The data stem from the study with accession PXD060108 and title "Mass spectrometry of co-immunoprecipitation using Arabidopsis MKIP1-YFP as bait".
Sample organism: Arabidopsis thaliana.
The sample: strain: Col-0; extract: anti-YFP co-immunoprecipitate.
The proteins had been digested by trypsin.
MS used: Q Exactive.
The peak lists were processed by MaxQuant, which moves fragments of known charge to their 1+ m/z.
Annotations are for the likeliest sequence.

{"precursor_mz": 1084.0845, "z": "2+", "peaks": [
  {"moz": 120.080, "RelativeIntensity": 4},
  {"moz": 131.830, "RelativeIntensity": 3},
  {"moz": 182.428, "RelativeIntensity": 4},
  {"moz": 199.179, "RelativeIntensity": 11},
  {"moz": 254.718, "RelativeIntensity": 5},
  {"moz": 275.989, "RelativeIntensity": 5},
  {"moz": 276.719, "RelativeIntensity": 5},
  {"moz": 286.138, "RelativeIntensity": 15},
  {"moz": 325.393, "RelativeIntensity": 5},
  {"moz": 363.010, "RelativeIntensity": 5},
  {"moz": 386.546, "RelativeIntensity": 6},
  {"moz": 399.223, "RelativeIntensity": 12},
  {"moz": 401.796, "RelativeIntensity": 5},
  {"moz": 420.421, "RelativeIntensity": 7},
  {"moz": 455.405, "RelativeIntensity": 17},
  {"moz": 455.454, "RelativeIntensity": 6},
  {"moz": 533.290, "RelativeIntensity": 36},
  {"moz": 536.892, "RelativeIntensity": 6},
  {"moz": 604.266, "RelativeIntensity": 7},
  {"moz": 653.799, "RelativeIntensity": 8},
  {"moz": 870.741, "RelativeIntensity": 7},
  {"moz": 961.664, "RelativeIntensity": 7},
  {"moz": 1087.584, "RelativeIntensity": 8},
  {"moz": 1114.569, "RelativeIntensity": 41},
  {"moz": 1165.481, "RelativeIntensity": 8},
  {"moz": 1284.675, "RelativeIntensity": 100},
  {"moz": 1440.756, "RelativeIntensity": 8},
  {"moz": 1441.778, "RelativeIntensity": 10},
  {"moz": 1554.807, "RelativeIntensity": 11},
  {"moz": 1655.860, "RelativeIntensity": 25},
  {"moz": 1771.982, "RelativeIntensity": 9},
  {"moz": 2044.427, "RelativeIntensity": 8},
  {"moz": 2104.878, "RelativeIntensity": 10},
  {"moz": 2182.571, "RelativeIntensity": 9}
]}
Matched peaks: 1284.675 = y12 | 1114.569 = y10 | 533.290 = y5 | 1655.860 = y16 | 286.138 = IDG internal | 399.223 = b4 | 1554.807 = y15 | 199.179 = a2 | 1440.756 = y14 | 120.080 = immonium F
Best candidate: IIDGITNGVGITSFFVGEVTK (confidence 90%)
Modified residues: none | Formula: C99H159N23O31 | Precursor error: -1.3 ppm | Share of listed intensity explained: 61% | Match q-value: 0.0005 | Source protein: NAD(P)H-quinone oxidoreductase subunit 5, chloroplastic (ndhF, P56752) | Neutral mass: 2166.154 Da | Residues whose order the peaks leave open: I1-G4, G8-V9, G10-I11, T12-V16, G17-K21